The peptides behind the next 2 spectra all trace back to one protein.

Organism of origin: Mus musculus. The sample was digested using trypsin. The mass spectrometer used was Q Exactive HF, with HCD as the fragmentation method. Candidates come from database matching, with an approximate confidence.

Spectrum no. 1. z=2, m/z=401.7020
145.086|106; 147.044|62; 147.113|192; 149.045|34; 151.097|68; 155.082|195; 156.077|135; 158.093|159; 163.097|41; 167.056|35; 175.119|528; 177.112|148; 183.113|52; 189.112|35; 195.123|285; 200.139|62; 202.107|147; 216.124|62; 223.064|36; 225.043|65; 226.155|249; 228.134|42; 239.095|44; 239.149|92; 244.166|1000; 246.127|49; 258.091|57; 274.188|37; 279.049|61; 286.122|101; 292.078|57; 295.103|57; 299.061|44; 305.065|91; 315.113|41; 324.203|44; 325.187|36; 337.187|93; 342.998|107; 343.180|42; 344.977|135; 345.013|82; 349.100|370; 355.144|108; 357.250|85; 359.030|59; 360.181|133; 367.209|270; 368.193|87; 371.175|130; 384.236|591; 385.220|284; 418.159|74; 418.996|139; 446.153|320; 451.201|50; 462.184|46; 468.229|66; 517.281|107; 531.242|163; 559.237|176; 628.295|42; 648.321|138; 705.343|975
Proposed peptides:
1. PGMC[Carbamidomethyl]LPK, probability 0.99
Fragment ions: y1 147.113 | y2 244.166 | y3 357.250 | y4 517.281 | y5 648.321 | y6 705.343 | b2 155.082 | b3 286.122 | b4 446.153 | b5 559.237 | y2-H2O 226.155 | a4 418.159 | a5 531.242 | int GMC[Carbamidomethyl] 349.100 | int C[Carbamidomethyl]LP 371.175 | int GMC[Carbamidomethyl]L 462.184

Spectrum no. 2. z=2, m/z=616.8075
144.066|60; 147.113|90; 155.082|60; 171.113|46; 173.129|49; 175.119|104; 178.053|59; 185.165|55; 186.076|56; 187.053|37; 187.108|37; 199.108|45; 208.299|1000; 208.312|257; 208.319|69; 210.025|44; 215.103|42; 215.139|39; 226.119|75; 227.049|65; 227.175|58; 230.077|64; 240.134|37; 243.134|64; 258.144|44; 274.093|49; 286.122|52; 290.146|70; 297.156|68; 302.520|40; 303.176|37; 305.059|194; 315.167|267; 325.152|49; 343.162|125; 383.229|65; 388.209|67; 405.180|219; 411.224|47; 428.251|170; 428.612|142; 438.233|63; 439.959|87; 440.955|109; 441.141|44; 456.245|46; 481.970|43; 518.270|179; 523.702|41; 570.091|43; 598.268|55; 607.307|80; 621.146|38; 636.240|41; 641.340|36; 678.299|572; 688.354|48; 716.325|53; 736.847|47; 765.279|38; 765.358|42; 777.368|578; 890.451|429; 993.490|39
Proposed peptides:
1. GN[Deamidated]GLLVC[Carbamidomethyl]GTNAR, probability 0.98
Fragment ions: y1 175.119 | y5 518.270 | y6 678.299 | y7 777.368 | y8 890.451 | b3 230.077 | b4 343.162 | b5 456.245 | b4-H2O 325.152 | b5-H2O 438.233 | a4 315.167 | a5 428.251

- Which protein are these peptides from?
  Semaphorin-7A (Sema7a, Q9QUR8).

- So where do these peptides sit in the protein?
  GNGLLVCGTNAR (134-145), PGMCLPK (361-367).

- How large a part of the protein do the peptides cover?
  covered=19; length=664 residues; coverage=3%